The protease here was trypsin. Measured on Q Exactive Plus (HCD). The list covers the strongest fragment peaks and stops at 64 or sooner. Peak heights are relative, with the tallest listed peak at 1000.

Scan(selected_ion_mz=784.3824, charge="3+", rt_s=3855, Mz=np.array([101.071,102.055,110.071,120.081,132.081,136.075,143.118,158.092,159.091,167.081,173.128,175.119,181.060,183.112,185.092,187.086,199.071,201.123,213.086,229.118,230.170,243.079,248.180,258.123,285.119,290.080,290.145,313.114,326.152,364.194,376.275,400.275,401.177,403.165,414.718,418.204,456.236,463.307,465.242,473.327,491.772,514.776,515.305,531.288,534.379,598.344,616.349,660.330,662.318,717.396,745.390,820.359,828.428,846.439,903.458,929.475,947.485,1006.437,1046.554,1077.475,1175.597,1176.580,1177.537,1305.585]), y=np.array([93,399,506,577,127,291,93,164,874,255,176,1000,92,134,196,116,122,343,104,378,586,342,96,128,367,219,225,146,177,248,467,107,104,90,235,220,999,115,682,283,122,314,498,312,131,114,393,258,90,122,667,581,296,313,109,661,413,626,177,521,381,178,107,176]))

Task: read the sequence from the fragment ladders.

The neutral mass of the precursor (m/z 784.3824, 3+) is 2350.125 Da.

Stepping through the y ions from the C-terminus, beginning from water plus a proton (19.018):
y1 175.119: +156.101 = R
y2 290.145: +115.026 = D
y3 418.204: +128.059 = Q
y4 531.288: +113.084 = L/I
y5 660.330: +129.042 = E
y6 820.359: +160.029 = C(+57.02)
y7 1006.437: +186.078 = W
y8 1077.475: +71.038 = A
y10 1305.585: +228.110 = a mass that would fit D + L/I, or E + V, or M + P
Step from the final y ion to the whole peptide (MH+): 1045.55 = residues not identified by this step

b series, N-terminal residue first, counted from a proton (1.007):
b2 400.275: +399.268 = a mass that would fit A + V, or G + L/I, after taking off the terminal +229.16
b3 515.305: +115.030 = D
b4 616.349: +101.044 = T
b5 745.390: +129.041 = E
b6 846.439: +101.049 = T
b7 947.485: +101.046 = T
b8 1046.554: +99.069 = V
b9 1175.597: +129.043 = E

b 1175.597 plus y 1077.475 differs from the neutral mass plus two protons by 99.07 = V

Combined: {399.268}DTETTVEVAWC[Carbamidomethyl]ELQDR. These steps give only the mass of each gap. L stands for leucine or isoleucine, which have the same mass.

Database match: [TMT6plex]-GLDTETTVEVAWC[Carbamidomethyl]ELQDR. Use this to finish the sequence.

Gap 399.268 -> [TMT6plex]-GL (399.268)
Its calculated mass is 2350.131 Da, and the precursor gives 2350.125.

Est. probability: 0.99
Annotation:
101.07,immonium Q
102.06,immonium E
158.09,y1-NH3
159.09,immonium W
173.13,internal TV-CO
175.12,y1
183.11,internal TV-H2O
201.12,internal TV
229.12,internal LD
230.17,tag ion
258.12,internal AW
290.08,internal C[Carbamidomethyl]E
290.15,y2
400.28,b2
401.18,y3-NH3
403.17,internal C[Carbamidomethyl]EL
418.20,y3
515.31,b3
531.29,y4
598.34,b4-H2O
616.35,b4
660.33,y5
717.40,a5
745.39,b5
820.36,y6
828.43,b6-H2O
846.44,b6
929.48,b7-H2O
947.49,b7
1006.44,y7
1046.55,b8
1077.48,y8
1175.60,b9
1305.59,y10